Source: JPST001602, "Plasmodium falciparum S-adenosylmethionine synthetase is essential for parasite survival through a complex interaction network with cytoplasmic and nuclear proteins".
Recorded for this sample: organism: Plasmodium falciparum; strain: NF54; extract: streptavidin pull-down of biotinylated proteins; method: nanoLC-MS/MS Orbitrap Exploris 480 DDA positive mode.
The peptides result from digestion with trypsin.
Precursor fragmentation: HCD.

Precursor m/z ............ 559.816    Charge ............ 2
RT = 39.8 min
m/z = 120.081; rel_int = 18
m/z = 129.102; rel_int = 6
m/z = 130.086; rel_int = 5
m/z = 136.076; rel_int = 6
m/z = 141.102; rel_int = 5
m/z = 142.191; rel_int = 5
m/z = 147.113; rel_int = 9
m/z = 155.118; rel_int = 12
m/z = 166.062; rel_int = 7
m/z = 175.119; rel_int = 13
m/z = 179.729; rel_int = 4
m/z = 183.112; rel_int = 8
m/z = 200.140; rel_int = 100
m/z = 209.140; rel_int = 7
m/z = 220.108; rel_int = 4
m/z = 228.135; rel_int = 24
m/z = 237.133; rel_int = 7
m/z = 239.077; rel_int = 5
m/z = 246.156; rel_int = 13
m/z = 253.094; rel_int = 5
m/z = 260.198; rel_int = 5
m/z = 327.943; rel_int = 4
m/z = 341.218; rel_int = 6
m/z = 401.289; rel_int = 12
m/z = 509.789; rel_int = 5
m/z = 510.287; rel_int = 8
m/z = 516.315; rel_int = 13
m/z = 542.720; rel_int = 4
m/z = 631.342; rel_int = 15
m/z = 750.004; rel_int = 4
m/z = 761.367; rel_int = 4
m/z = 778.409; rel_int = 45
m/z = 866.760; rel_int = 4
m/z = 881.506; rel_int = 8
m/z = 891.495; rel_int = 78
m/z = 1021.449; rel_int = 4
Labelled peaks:
175.119	y1
401.289	y3
516.315	y4
631.342	y5
778.409	y6
891.495	y7
228.135	b2
341.218	b3
200.140	a2
120.081	imm F
First choice: NILFDDLLR
Reliability: 99%
PTMs: none | Elemental formula: C51H83N13O15 | Calculated mass: 1117.6132 Da | Explained intensity: 67% | Bonds covered: 6 of 8 | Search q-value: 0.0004 | Precursor neutral mass: 1117.617 Da | Order not fixed by the main ion series: N1-I2